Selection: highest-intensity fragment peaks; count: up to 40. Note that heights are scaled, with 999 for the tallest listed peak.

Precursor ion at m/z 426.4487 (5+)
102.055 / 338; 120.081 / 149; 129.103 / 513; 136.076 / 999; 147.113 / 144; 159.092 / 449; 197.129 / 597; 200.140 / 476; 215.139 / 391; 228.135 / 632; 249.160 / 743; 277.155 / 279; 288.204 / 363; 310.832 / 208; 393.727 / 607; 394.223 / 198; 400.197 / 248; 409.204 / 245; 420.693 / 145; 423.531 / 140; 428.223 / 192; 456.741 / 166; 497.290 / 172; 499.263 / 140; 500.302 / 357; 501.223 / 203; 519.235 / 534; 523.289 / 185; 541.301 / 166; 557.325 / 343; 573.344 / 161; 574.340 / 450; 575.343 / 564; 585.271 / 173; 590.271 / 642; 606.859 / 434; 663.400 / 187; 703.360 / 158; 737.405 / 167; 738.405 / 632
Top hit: IPAGTTVYLVNPDKKKDLR
Reliability: 90%
Modified residues: none | Error: +0.9 ppm | Intensity explained: 22% | Bonds covered: 6 of 18 | Neutral mass: 2127.207 Da | Residues the ladder does not order: I1-T6, V7-Y8, P12-D17, L18-R19
Interpreted peaks: y2 (288.204), y8++ (500.302), y9++ (557.325), y10++ (606.859), y11++ (663.400), b6 (541.301), b6-H2O (523.289), imm Y (136.076)

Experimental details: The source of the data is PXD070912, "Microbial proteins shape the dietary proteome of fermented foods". Sample conditions: material: tempeh; extract: SDS lysate, S-Trap tryptic peptides. Proteolysis: trypsin. Instrument and fragmentation method: Orbitrap Exploris 480, HCD.